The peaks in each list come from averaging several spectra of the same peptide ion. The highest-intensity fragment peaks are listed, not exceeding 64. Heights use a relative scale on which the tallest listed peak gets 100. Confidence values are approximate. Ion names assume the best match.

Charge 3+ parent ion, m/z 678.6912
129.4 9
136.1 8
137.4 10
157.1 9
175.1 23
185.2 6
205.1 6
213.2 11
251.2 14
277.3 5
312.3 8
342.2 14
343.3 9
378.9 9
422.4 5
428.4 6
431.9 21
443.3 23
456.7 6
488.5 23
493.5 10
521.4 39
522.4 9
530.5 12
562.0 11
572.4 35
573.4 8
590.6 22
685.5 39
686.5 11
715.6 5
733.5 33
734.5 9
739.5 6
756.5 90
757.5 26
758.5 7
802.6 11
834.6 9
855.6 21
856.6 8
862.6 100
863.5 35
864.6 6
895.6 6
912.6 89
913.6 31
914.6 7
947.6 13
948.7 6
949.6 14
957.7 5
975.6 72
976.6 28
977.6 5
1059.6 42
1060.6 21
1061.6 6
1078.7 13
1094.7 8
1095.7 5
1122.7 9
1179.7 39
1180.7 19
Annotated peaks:
175.1  y1+ +R
312.3  y2+ +H
443.3  y3+ +M
572.4  y4+ +E
685.5  y5+ +L
756.5  y6+ +A
378.9  y6++
855.6  y7+ +V
428.4  y7++
912.6  y8+ +G
1059.6  y9+ +F
530.5  y9++
422.4  b4+
521.4  b5+ +V
733.5  b7+ +PD
862.6  b8+ +E
431.9  b8++
975.6  b9+ +L
488.5  b9++
1122.7  b10+ +F
562.0  b10++
1179.7  b11+ +G
590.6  b11++
739.5  y6-NH3+
895.6  y8-NH3+
715.6  b7-H2O+
957.7  b9-H2O+
834.6  a8+
522.4  b5+ isotope
573.4  y4+ isotope
686.5  y5+ isotope
734.5  b7+ isotope
856.6  y7+ isotope
863.5  b8+ isotope
913.6  y8+ isotope
976.6  b9+ isotope
1060.6  y9+ isotope
1180.7  b11+ isotope
Leading candidate: RPPAVPDELFGVALEMHR
Chance of being right: 99%
Mods: none; Order taken from the database: R1-A4, P6-D7

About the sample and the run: The sample material stems from Zea mays. Ion dissociation was performed by HCD. Fragment tolerance: 0.5 m/z.